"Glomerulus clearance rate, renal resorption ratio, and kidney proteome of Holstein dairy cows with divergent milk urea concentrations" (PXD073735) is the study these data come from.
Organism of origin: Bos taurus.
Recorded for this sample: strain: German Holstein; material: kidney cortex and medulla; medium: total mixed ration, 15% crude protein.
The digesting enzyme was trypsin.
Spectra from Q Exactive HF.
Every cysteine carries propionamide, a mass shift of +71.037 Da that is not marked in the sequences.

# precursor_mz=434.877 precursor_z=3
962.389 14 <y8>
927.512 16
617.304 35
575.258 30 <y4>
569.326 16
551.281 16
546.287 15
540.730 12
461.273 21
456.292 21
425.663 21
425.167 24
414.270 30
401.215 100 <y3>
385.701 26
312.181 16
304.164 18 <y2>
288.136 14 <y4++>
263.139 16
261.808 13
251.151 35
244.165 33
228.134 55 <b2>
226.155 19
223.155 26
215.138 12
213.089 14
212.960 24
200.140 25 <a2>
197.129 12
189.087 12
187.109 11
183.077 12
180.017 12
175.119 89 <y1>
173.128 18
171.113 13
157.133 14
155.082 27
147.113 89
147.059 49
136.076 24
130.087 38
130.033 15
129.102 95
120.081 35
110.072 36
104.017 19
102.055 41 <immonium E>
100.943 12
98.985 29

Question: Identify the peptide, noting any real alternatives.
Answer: INISEGNCPER
Estimated confidence: firm
Other candidates: nothing close

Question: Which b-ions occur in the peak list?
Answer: b2.

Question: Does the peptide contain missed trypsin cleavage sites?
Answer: No missed sites.